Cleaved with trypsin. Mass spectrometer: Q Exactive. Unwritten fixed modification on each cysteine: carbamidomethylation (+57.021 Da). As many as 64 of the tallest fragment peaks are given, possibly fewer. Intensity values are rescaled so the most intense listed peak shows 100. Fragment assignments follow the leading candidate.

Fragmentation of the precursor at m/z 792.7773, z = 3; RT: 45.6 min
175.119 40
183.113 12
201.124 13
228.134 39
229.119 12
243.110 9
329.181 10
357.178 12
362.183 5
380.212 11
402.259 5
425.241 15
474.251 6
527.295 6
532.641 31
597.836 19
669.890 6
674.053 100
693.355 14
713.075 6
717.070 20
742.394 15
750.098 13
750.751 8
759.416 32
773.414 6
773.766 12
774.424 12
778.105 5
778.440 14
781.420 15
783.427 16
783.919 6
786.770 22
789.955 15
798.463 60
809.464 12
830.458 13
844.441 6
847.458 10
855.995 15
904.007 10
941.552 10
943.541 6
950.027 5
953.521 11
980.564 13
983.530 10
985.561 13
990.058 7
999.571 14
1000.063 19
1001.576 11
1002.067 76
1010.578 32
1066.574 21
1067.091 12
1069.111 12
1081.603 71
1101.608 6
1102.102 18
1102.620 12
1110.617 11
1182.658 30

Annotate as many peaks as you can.
m/z 175.119: y1
m/z 759.416: y7
m/z 380.212: y7^2
m/z 830.458: y8
m/z 943.541: y9
m/z 1182.658: y12
m/z 669.890: y13^2
m/z 798.463: y15^2
m/z 1010.578: y19^2
m/z 717.070: y20^3
m/z 750.098: y21^3
m/z 228.134: b3
m/z 357.178: b4
m/z 781.420: b8
m/z 597.836: b11^2
m/z 809.464: b16^2
m/z 950.027: b19^2
m/z 999.571: b20^2
m/z 1101.608: b22^2
m/z 362.183: y3-NH3
m/z 742.394: y7-NH3
m/z 789.955: y15-NH3^2
m/z 847.458: y16-NH3^2
m/z 904.007: y17-NH3^2
m/z 1001.576: y19-H2O^2
m/z 1002.067: y19-NH3^2
m/z 1066.574: y20-NH3^2
m/z 329.181: a4
m/z 786.770: precursor-H2O^3
m/z 201.124: internal VE-CO
m/z 229.119: internal VE
m/z 425.241: internal VEPV

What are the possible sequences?
GAVEPVLDTRRPAAIAPPSVFGR
Estimated confidence: 99%